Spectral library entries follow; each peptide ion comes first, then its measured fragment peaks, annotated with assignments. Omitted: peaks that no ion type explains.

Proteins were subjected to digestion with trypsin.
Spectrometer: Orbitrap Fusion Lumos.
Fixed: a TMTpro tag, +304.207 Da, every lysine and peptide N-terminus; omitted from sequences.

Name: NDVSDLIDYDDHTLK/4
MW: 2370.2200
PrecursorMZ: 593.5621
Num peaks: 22
253.093 52 int. DH
305.215 166 tag ion
316.148 54 int. SDL
392.753 136 y4-H2O++
401.758 105 y4++
419.256 114 b1
450.266 52 y5-H2O++
451.319 533 y1
459.271 52 y5++
534.283 999 b2
564.403 200 y2
598.317 149 y7++
633.353 184 b3
646.826 99 y8-H2O++
655.829 245 y8++
665.450 236 y3
712.373 154 y9++
768.913 50 y10++
802.513 53 y4
835.409 599 b5
869.945 73 y12++
948.495 121 b6
Estimated probability: 0.99

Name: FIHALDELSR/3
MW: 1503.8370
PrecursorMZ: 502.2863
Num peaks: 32
110.071 679 Imm-H
175.118 84 y1
209.103 36 int. HA
229.117 13 int. LD
245.076 33 int. DE
245.124 53 y2-NH3
251.150 13 int. IH
262.150 35 y2
305.213 56 tag ion
351.716 422 b3++
358.160 53 int. LDE
375.234 81 y3
387.235 63 b4++
424.287 103 a1
452.282 658 b1
470.745 144 y8++
486.266 34 y4-H2O
504.276 295 y4
537.371 107 a2
565.366 999 b2
565.812 44 b7++
602.280 32 y5-NH3
619.304 255 y5
702.426 34 b3
732.387 430 y6
785.410 24 y7-H2O
786.403 14 y7-NH3
803.424 581 y7
922.479 13 y8-H2O
923.456 14 y8-NH3
940.482 132 y8
1053.567 42 y9
Estimated probability: 0.99

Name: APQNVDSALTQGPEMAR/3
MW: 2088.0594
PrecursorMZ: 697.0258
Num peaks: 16
246.154 86 y2
305.214 205 tag ion
340.159 113 int. PQN
376.251 999 b1
554.259 114 int. PQNVD
601.360 461 b3
603.294 302 y5
660.313 501 y6
715.402 703 b4
788.375 203 y7
814.476 130 b5
889.416 486 y8
1002.501 154 y9
1056.526 96 y10-NH3
1160.583 137 y11
1275.596 169 y12
Estimated probability: 0.99

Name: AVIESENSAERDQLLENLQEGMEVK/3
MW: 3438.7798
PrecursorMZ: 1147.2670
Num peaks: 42
305.214 201 tag ion
348.256 131 a1
376.251 652 b1
447.324 87 a2
451.319 999 y1
475.319 537 b2
550.387 487 y2
588.403 311 b3
679.429 312 y3
717.445 345 b4
745.890 75 b11++
803.405 287 b12++
810.469 137 y4
867.499 471 y5
923.976 144 b14++
933.520 165 b6
980.516 163 b15++
996.533 284 y6
1045.039 244 b16++
1047.566 83 b7
1053.555 110 y15++
1102.060 292 b17++
1141.594 611 parent-NH3+++
1222.631 191 b19++
1237.678 115 y8
1254.138 74 y19++
1254.640 150 y19++ isotope
1287.150 179 b20++
1287.654 358 b20++ isotope
1315.667 82 b21++
1316.163 167 b21++ isotope
1334.679 120 b10
1351.719 163 y9
1362.175 109 y21++
1362.674 234 y21++ isotope
1445.703 212 b23++
1446.205 414 b23++ isotope
1495.244 109 b24++
1495.738 269 b24++ isotope
1532.772 108 y24++
1593.838 57 y11
1834.979 80 y13
Estimated probability: 0.99

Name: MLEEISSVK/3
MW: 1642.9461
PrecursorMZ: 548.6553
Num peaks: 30
201.123 11 int. IS
225.123 14 int. LE-H2O
241.082 23 int. EE-H2O
243.133 18 int. LE
259.092 28 int. EE
275.698 19 y2++
305.214 44 tag ion
353.723 12 y4-H2O++
372.176 14 int. LEE
408.257 23 a1
434.291 11 y1-NH3
436.254 236 b1
451.319 758 y1
521.342 21 a2
550.387 242 y2
619.410 13 y3-H2O
637.419 182 y3
650.384 34 a3
678.380 498 b3
706.440 19 y4-H2O
724.451 273 y4
779.428 105 a4
789.412 18 b4-H2O
807.422 999 b4
837.534 14 y5
892.513 17 a5
920.504 54 b5
989.528 31 b6-H2O
1007.537 12 b6
1076.562 48 b7-H2O
Estimated probability: 0.99